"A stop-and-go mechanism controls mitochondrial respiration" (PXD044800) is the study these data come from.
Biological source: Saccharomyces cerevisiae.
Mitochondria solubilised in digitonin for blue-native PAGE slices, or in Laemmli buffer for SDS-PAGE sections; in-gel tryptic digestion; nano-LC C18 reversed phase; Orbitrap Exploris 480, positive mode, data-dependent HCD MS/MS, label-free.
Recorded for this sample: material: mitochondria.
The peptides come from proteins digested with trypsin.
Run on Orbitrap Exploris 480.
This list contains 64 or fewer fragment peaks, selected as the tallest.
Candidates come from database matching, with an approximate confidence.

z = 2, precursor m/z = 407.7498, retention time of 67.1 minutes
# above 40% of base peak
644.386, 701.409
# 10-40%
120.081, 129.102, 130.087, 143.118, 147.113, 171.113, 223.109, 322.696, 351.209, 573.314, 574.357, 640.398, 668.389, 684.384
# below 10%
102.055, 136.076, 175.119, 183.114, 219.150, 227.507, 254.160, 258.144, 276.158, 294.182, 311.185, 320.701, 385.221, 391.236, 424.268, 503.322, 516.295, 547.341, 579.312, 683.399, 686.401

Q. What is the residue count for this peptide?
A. It contains 7 residues.

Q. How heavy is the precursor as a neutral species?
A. Applying (m/z − 1.00728) × 2 yields 813.485 Da.

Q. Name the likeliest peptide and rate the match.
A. LGPRPFK
Certainty: 99%

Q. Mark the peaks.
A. y_1 (147.11), y_2 (294.18), y_3 (391.24), y_4 (547.34), y_5 (644.39), y_5 2+ (322.70), y_6 (701.41), y_6 2+ (351.21), b_2 (171.11), b_4 (424.27), b_6 (668.39), y_1-H2O (129.10), y_1-NH3 (130.09), y_6-NH3 (684.38), a_2 (143.12), a_6 (640.40), int(PR) (254.16), int(GPR) (311.19), F immonium (120.08)

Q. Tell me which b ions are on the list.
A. b2, b4 and b6.

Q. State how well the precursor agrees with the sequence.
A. Theory gives m/z 407.7503; the error is then -1.3 ppm.

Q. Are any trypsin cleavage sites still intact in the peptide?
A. Zero missed sites.